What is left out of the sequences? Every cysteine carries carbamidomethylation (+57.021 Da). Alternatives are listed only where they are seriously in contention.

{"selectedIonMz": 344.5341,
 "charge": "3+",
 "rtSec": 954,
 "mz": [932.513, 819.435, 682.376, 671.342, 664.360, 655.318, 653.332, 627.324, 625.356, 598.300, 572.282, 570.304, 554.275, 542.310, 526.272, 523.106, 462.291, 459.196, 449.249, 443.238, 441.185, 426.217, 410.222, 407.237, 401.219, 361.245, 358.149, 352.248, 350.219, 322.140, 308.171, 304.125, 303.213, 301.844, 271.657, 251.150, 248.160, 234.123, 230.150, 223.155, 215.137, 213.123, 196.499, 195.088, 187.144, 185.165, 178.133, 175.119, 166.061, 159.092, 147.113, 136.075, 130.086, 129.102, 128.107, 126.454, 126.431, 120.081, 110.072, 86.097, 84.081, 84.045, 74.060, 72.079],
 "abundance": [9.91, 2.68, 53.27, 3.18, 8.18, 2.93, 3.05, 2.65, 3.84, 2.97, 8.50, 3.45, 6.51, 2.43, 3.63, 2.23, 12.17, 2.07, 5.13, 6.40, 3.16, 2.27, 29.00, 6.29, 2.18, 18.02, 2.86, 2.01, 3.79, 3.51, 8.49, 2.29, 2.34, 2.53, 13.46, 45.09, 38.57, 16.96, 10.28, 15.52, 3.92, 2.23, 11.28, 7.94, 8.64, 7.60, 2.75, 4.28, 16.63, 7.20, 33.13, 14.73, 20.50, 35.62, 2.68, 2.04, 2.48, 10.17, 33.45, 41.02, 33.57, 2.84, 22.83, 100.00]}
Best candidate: VLHGYTLTK (99%)
PTMs: none | Chemical formula: C48H78N12O13 | Monoisotopic mass: 1030.5811 Da | Error: -0.6 ppm | Share of listed intensity explained: 81% | Cleavages seen: 8 of 8 | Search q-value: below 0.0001 | Organism: Sordaria macrospora | Order not shown by the fragments: none
Annotated peaks:
ion	m/z
immonium V	72.079
y1^2	74.060
immonium K-NH3	84.081
immonium L/I	86.097
immonium H	110.072
y1-H2O	129.102
y1-NH3	130.086
immonium Y	136.075
y1	147.113
a2	185.165
TL-CO internal	187.144
HG internal	195.088
TL internal	215.137
LH-CO internal	223.155
y2-H2O	230.150
y2	248.160
LH internal	251.150
LHG internal	308.171
GYT internal	322.140
b3	350.219
HGY internal	358.149
y3	361.245
y7-H2O^2	401.219
b4	407.237
y7^2	410.222
HGYT internal	459.196
y4	462.291
a5	542.310
b5	570.304
y5	625.356
b6-H2O	653.332
y6-H2O	664.360
y6	682.376
y7	819.435
y8	932.513

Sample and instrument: The sample analysed here came from Sordaria macrospora. The sample: strain: R19027 (wild type); genotype: wild type; genome: PRJNA391581; material: mycelium; time: 7 days; medium: BMM liquid medium; method: trypsin digestion, pH 8. Protease used: trypsin.